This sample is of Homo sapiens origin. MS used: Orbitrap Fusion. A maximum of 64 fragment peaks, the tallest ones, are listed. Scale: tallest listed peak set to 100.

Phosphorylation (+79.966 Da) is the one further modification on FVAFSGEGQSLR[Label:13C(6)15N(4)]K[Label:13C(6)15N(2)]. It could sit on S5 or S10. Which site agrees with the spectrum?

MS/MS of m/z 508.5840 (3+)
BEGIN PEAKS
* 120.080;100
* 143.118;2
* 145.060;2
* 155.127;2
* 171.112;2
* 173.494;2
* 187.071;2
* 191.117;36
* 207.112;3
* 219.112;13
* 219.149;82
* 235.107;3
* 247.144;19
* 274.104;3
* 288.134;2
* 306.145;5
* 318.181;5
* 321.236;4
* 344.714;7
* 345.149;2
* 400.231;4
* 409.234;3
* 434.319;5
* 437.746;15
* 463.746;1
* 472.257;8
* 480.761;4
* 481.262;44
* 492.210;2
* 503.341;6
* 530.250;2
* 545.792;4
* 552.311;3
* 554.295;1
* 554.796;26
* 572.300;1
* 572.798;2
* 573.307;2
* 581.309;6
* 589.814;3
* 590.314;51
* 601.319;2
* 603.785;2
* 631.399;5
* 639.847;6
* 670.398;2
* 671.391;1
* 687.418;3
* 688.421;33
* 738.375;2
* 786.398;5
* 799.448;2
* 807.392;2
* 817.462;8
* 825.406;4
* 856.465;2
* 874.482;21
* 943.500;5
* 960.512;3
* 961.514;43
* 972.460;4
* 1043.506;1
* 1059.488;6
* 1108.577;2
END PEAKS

Fits S10, not S5: y4 at 601.319, y6 at 786.398 and y8 at 972.460. It is on S10, making the peptide FVAFSGEGQS[Phospho]LR[Label:13C(6)15N(4)]K[Label:13C(6)15N(2)].

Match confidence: confident
Ion assignments: immonium F at 120.080, internal-VA-CO at 143.118, internal-SG at 145.060, y1 at 155.127, internal-VA at 171.112, internal-GE at 187.071, internal-AF-CO at 191.117, internal-FS-CO at 207.112, internal-AF at 219.112, a2 at 219.149, internal-FS at 235.107, b2 at 247.144, internal-SGE at 274.104, internal-AFS-H2O at 288.134, internal-AFS at 306.145, b3 at 318.181, y2 at 321.236, y6-H3PO4++ at 344.714, y7-H3PO4++ at 409.234, y3 at 434.319, y8-H3PO4++ at 437.746, y9-H3PO4++ at 481.262, y4-H3PO4 at 503.341, y9++ at 530.250, y10-H3PO4++ at 554.796, y11-H3PO4++ at 590.314, y4 at 601.319, y10++ at 603.785, y5-H3PO4 at 631.399, y12-H3PO4++ at 639.847, y6-H3PO4 at 688.421, y6 at 786.398, y7-H3PO4 at 817.462, y8-H3PO4 at 874.482, y9-H3PO4 at 961.514, y8 at 972.460, y9 at 1059.488, y10-H3PO4 at 1108.577